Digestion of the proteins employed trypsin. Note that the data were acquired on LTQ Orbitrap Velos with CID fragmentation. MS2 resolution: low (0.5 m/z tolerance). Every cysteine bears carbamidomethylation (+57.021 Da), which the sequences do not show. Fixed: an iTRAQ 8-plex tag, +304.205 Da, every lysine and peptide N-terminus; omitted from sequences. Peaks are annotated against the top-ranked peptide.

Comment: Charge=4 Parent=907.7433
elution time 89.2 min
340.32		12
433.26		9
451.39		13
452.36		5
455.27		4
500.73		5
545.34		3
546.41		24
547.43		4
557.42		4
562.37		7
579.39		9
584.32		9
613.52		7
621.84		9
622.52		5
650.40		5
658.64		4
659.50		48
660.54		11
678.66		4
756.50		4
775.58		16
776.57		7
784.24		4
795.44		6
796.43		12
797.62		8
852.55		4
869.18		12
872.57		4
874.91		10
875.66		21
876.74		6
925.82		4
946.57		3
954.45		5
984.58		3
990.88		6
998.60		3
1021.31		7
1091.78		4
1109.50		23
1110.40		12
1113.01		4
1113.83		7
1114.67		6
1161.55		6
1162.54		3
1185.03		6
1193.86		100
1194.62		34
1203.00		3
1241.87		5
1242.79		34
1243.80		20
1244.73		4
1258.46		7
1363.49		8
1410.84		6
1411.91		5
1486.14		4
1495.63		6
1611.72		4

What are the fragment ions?
433.26: b1, 451.39: y1, 452.36: y1 isotope, 546.41: b2, 547.43: b2 isotope, 562.37: y2-NH3, 579.39: y2, 613.52: y8(2+), 621.84: b8(2+), 659.50: b3, 660.54: b3 isotope, 756.50: b4, 775.58: y4, 776.57: y4 isotope, 795.44: y11(2+), 852.55: b13-H2O(2+), 869.18: y12(2+), 872.57: y5-H2O, 875.66: a5, 946.57: b15(2+), 1109.50: y17(2+), 1113.83: b7, 1114.67: b7 isotope, 1193.86: y19(2+), 1242.79: b8, 1243.80: b8 isotope, 1258.46: y20(2+), 1363.49: y22(2+), 1410.84: b10, 1411.91: b10 isotope

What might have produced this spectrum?
- QILPFPLEPAPTLGLFSNYSTM[Oxidation]DPVQK: confident

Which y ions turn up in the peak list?
y1, y2, y4, y8, y11, y12, y17, y19, y20 and y22.